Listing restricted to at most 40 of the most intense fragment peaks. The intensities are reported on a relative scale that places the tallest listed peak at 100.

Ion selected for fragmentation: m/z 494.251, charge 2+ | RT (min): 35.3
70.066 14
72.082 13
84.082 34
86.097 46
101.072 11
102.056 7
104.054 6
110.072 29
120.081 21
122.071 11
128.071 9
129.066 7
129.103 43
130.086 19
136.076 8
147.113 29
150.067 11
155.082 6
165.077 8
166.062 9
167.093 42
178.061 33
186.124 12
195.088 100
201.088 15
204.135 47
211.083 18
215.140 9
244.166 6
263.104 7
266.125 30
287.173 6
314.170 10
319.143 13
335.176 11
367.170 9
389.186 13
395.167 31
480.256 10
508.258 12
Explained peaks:
mz,ion
147.11,y1+
204.14,y2+
367.17,y3+
480.26,y4+
195.09,b2+
266.13,b3+
395.17,b4+
508.26,b5+
129.10,y1-H2O+
130.09,y1-NH3+
186.12,y2-H2O+
167.09,a2+
201.09,int AE
314.17,int AEI
84.08,immonium K-NH3
86.10,immonium L/I
102.06,immonium E
104.05,immonium M
110.07,immonium H
Call: GHAEILM[+31.9898]GK, 85%
Molecular formula: C41H70N12O14S
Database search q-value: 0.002
Taxon: Caenorhabditis elegans
Precursor neutral mass: 986.487 Da
Residues whose order the peaks leave open: G1-H2

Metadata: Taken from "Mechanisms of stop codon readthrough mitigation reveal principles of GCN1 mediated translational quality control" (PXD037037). Organisms in this study: Caenorhabditis elegans and Homo sapiens. Proteins were subjected to digestion with trypsin. Run on Q Exactive HF, fragmented with HCD.